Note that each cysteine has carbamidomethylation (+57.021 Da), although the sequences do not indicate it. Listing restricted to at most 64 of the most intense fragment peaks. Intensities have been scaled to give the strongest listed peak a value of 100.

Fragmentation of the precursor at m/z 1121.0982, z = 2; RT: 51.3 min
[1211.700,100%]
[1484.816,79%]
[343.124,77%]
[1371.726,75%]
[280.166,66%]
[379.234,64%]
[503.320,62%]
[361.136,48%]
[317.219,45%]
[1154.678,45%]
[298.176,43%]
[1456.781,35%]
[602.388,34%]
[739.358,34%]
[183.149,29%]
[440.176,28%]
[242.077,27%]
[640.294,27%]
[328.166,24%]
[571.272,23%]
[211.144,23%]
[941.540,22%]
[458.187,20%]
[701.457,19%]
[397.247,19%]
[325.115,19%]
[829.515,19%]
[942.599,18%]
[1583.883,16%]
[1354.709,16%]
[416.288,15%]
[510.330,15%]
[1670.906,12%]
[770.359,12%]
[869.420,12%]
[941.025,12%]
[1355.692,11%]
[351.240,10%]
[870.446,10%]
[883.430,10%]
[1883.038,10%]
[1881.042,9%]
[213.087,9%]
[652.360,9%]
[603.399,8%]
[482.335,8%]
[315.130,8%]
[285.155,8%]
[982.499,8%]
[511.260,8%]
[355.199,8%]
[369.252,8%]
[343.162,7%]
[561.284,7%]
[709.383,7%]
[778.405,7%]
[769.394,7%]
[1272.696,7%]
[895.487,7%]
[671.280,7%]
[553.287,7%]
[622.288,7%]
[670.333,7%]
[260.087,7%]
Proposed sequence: [Carbamyl]-DTTPLSVLCGPDIQVVSVGIK
Reliability: 85%
Close rivals: something unlisted (confidence 15%)
Intensity explained: 73% | Observed mass: 2240.182 Da | Residues whose order the peaks leave open: D1-T2, P11-D12, G19-K21
Explained peaks:
317.22	y3
416.29	y4
503.32	y5
602.39	y6
701.46	y7
829.52	y8
942.60	y9
1154.68	y11
1211.70	y12
1371.73	y13
1484.82	y14
1583.88	y15
1670.91	y16
1881.04	y18
941.03	y18++
260.09	b2
361.14	b3
458.19	b4
571.27	b5
1354.71	y13-NH3
242.08	b2-H2O
343.12	b3-H2O
440.18	b4-H2O
640.29	b6-H2O
739.36	b7-H2O
183.15	int(PL-CO)
211.14	int(PL)
213.09	int(PD)
280.17	int(PLS-H2O)
298.18	int(PLS)
397.25	int(PLSV)
510.33	int(PLSVL)

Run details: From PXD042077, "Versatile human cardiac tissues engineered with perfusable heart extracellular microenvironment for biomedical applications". The analysed material came from Sus scrofa domesticus. The sample was digested using trypsin. Peptides were fragmented with HCD and the spectra were recorded on Q Exactive HF.